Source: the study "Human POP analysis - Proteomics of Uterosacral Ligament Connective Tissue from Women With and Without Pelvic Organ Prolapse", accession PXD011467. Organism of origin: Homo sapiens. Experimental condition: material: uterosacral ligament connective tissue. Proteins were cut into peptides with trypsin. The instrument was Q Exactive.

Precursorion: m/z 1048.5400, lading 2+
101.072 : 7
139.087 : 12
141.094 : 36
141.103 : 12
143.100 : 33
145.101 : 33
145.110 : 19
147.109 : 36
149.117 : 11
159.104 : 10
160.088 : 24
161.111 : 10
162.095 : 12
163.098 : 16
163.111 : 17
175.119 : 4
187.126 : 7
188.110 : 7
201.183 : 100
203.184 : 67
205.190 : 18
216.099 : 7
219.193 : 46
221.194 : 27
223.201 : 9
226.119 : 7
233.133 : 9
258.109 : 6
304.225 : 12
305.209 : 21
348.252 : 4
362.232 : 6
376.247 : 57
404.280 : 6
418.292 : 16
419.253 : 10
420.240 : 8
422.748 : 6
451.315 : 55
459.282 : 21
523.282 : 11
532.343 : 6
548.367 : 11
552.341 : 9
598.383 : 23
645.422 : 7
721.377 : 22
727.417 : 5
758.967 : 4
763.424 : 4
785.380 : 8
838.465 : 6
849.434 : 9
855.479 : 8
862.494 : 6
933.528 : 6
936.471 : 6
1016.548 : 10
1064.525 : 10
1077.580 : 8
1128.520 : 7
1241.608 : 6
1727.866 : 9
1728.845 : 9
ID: [iTRAQ8plex]-AM[Oxidation]FDQSQIQEFK[iTRAQ8plex] [very high, 99%]
Modifications: an iTRAQ 8-plex tag on the N-terminus, oxidation on M2 and an iTRAQ 8-plex tag on K12 | Molecular formula: C79[13C]14H146N22[15N]2O28S | Cleavages seen: 8 of 11 | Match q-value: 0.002 | Neutral mass: 2095.065 Da | Specificity: one end was not made by the enzyme
Ions assigned: Imm-Q = 101.072 | intact tag = 305.209 | a1 = 348.252 | b1 = 376.247 | y1 = 451.315 | b2-64 = 459.282 | b2 = 523.282 | y2 = 598.383 | b4-64 = 721.377 | y3 = 727.417 | b4 = 785.380 | b5-64 = 849.434 | y4 = 855.479 | b6-64 = 936.471 | p-64(2+) = 1016.548 | b7-64 = 1064.525 | b7 = 1128.520 | b8 = 1241.608